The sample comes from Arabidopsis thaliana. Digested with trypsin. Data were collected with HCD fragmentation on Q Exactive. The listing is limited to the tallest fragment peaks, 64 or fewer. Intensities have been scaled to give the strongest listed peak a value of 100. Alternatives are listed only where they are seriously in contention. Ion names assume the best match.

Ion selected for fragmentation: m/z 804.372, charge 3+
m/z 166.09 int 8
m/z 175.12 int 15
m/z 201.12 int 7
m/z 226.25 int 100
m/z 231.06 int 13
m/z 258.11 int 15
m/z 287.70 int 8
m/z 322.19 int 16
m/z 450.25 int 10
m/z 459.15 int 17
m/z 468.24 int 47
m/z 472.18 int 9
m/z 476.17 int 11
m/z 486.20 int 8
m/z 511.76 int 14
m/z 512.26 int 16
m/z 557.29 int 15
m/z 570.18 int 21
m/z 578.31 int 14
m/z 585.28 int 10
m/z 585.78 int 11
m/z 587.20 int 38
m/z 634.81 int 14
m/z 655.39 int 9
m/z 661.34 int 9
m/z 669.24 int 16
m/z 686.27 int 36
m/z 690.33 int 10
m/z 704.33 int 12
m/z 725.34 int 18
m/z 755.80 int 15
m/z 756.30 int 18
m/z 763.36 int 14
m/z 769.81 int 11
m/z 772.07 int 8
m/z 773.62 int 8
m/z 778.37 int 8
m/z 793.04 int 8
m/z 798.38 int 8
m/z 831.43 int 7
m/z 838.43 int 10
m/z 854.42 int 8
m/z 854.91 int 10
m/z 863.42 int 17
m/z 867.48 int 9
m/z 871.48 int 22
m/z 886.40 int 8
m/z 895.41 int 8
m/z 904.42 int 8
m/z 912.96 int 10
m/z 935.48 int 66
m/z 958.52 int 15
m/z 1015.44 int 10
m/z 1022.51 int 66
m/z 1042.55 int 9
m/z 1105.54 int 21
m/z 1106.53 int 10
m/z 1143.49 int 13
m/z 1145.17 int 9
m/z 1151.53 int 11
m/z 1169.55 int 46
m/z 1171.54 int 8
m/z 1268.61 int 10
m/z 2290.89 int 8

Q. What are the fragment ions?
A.
175.12	y1
201.12	int(SL)
231.06	b2
258.11	int(EQ)
322.19	y2
450.25	y3
459.15	b4
468.24	y7 2+
472.18	int(DNNQ)
511.76	y8 2+
512.26	y8 2+ isotope
570.18	b5-NH3
578.31	y4
585.28	y9 2+
585.78	y9 2+ isotope
587.20	b5
634.81	y10 2+
661.34	y5-CH4SO
669.24	b6-NH3
686.27	b6
690.33	y11-NH3 2+
725.34	y5
763.36	y12 2+
798.38	parent-H2O 3+
838.43	y6
854.42	y14-H2O 2+
854.91	y14-NH3 2+
863.42	y14 2+
871.48	y7-CH4SO
886.40	b8
912.96	y15 2+
935.48	y7
1015.44	b9
1022.51	y8
1105.54	y9-CH4SO
1143.49	b10
1151.53	y9-H2O
1169.55	y9
1268.61	y10

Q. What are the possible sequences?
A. DDNNQVSLEQVM[Oxidation]SPIM[Oxidation]QQFR
Chance of being right: 99%
Other candidates: n/a

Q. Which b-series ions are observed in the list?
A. b2, b4, b5, b6, b8, b9 and b10.

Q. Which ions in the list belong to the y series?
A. y1, y2, y3, y4, y5, y6, y7, y8, y9, y10, y12, y14 and y15.